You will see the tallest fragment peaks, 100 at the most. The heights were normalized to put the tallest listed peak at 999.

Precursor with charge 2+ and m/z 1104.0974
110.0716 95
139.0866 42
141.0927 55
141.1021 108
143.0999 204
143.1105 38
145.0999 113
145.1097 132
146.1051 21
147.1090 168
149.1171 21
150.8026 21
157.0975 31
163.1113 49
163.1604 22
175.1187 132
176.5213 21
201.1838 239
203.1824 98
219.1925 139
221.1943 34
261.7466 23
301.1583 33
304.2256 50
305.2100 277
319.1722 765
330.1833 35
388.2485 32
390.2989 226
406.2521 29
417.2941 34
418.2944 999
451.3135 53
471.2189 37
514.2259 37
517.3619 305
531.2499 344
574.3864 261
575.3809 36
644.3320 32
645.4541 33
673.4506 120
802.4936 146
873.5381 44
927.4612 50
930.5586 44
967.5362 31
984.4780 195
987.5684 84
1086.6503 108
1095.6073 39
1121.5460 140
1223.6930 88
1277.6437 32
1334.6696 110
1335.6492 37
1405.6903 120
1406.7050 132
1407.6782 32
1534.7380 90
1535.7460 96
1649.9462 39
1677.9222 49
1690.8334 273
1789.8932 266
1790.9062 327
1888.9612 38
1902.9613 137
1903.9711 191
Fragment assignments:
b1: 418.29
y3: 319.17
y5: 531.25
y18 M+1: 1790.91
b2: 517.36
tag ion: 305.21
y17: 1690.83
y18: 1789.89
b3: 574.39
a1: 390.30
y9: 984.48
b5: 802.49
y10: 1121.55
y1: 175.12
y14 M+1: 1406.71
y14: 1405.69
b4: 673.45
y13: 1334.67
b9: 1086.65
y15 M+1: 1535.75
immonium H: 110.07
y15: 1534.74
b10: 1223.69
b8: 987.57
y8: 927.46
b7: 930.56
b6: 873.54
y5-NH3: 514.23
y3-H2O: 301.16
a4: 645.45
y6: 644.33
y12: 1277.64
int. VG: 157.10
Sequence: [iTRAQ8plex]-IVGVEAGGVHGPWLPDGSR
Confidence in the match: high, 99%
Alternatives: n/a
Modifications: an iTRAQ 8-plex tag on the N-terminus | Formula: C92[13C]7H155N28[15N]O28 | Error: +0.0 ppm | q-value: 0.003 | Neutral mass: 2206.180 Da

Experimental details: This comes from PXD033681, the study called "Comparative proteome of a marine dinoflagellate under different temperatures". The analysed material came from Prorocentrum donghaiense. Recorded for this sample: material: cells; medium: K medium in filtered seawater (30 psu); itraq mix: 19, 22, 25 and 28 °C, two biological replicates each. The proteins underwent trypsin digestion. Instrument: Q Exactive (fragmentation by HCD).